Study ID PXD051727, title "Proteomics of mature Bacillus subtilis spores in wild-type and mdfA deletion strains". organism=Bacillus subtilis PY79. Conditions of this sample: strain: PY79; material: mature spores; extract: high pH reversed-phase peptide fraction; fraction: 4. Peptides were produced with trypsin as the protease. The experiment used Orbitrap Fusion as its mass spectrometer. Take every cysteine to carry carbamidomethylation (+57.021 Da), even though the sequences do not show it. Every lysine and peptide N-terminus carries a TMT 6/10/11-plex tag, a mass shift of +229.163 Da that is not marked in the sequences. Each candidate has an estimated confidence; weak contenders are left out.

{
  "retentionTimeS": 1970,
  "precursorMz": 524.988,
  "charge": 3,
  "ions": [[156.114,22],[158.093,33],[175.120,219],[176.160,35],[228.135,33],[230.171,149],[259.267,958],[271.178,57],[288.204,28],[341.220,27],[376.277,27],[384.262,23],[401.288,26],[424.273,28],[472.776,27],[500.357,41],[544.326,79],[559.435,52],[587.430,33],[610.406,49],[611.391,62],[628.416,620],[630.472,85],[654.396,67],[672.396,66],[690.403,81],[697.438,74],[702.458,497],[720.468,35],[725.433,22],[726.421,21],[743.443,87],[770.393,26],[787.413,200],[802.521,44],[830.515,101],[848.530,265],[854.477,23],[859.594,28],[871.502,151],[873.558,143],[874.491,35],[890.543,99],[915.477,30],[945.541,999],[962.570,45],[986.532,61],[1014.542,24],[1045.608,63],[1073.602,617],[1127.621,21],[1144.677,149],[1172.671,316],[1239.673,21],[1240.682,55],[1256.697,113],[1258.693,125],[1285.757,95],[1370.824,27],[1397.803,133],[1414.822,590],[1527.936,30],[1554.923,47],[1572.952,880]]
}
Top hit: KDQN[Deamidated]QVILR (very high, 99%)
Molecular formula: C63[13C]8H123N17[15N]2O20
Intensity explained: 60%
Backbone bonds with an ion: 8 of 8
Precursor neutral mass: 1571.942 Da
Order not shown by the fragments: none
Assignments: 175.12 is y1 | 288.20 is y2 | 401.29 is y3 | 500.36 is y4 | 628.42 is y5 | 743.44 is y6 | 871.50 is y7 | 986.53 is y8 | 587.43 is b1 | 702.46 is b2 | 830.52 is b3 | 945.54 is b4 | 1073.60 is b5 | 1172.67 is b6 | 1285.76 is b7 | 158.09 is y1-NH3 | 271.18 is y2-NH3 | 384.26 is y3-NH3 | 611.39 is y5-NH3 | 726.42 is y6-NH3 | 854.48 is y7-NH3 | 559.44 is a1 | 802.52 is a3 | 1045.61 is a5 | 1144.68 is a6 | 1572.95 is precursor | 228.14 is internal QV | 341.22 is internal QVI | 230.17 is tag ion